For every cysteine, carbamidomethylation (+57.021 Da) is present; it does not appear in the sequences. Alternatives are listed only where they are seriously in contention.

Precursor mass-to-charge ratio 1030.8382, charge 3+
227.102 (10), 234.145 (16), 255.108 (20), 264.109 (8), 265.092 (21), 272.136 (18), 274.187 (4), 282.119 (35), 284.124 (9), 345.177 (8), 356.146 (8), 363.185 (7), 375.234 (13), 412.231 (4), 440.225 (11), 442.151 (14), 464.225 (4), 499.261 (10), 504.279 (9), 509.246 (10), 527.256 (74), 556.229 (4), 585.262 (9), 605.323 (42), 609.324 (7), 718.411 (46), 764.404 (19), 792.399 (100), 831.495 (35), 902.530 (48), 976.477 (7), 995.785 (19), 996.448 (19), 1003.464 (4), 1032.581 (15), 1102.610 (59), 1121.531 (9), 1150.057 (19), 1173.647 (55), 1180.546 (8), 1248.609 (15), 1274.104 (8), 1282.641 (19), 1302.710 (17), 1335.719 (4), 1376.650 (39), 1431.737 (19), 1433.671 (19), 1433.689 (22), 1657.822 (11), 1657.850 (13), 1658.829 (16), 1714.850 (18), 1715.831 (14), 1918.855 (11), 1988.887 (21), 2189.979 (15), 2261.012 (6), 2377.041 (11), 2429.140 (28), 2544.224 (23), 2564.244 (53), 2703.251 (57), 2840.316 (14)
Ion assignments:
* 274.187 = y2
* 375.234 = y3
* 504.279 = y4
* 605.323 = y5
* 718.411 = y6
* 831.495 = y7
* 902.530 = y8
* 1102.610 = y10
* 1173.647 = y11
* 1431.737 = y13
* 1657.822 = y15
* 1714.850 = y16
* 1150.057 = y22^2
* 2564.244 = y25
* 1282.641 = y25^2
* 272.136 = b2
* 440.225 = b4
* 527.256 = b5
* 792.399 = b8
* 976.477 = b10
* 1248.609 = b13
* 1376.650 = b14
* 1433.671 = b15
* 1988.887 = b20
* 1274.104 = y25-17^2
* 255.108 = b2-17
* 509.246 = b5-18
* 412.231 = a4
* 499.261 = a5
* 764.404 = a8
* 227.102 = internal PE
* 284.124 = internal GPE
* 356.146 = internal PEE
* 556.229 = internal PEEEA
* 585.262 = internal PSGSQQ
* 1658.829 = y15+i
Candidate: DRPASPPAPSGSQQGPEEEAAEALLTETVR
Estimated confidence: very high
Modifications: none | Calculated monoisotopic mass: 3089.4901 Da | Precursor mass error: +0.8 ppm | Explained intensity: 67% | Cleavages seen: 18 of 29 | From protein: Neurosecretory protein VGF (VGF, O15240) | Protein positions: 91-120 | Species: Homo sapiens | Measured neutral mass: 3089.493 Da | Termini: one end was not made by the enzyme | Order not shown by the fragments: D1-R2, P3-A4, P6-A8, P9-S10, G11-Q13, P16-E17, A21-E22, V29-R30

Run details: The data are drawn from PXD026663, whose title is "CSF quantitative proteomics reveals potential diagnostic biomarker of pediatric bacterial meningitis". Derived from Homo sapiens. Experimental condition: material: cerebrospinal fluid. Enzymatic digestion was performed using trypsin. The instrument used was Q Exactive. Charge deconvolution was applied to those fragments whose charge was readable.